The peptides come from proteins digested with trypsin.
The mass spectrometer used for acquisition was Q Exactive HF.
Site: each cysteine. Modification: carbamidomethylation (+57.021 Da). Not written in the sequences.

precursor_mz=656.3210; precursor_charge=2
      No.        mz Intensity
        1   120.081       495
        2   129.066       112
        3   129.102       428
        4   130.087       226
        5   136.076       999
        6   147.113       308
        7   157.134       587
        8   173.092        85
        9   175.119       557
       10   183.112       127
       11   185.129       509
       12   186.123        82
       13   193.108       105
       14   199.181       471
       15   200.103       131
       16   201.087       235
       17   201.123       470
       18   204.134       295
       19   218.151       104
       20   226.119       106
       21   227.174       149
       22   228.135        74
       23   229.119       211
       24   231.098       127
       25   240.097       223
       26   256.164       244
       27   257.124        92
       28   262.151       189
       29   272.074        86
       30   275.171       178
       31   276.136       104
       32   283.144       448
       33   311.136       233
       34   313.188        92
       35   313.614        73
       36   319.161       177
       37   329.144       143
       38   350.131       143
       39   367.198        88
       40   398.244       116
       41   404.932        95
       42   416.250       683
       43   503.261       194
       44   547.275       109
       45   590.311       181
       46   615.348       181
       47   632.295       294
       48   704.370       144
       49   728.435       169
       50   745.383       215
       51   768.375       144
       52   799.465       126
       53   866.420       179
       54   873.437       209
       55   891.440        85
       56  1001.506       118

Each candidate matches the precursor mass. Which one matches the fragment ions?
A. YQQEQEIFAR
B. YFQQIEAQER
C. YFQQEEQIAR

Option: B; peptide: YFQQIEAQER.

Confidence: 99%
Peak identities:
mz,ion
120.08,immonium F
136.08,immonium Y
175.12,y1
283.14,a2
311.14,b2
329.14,int. EAQ
503.26,y4
632.30,y5
745.38,y6
873.44,y7
1001.51,y8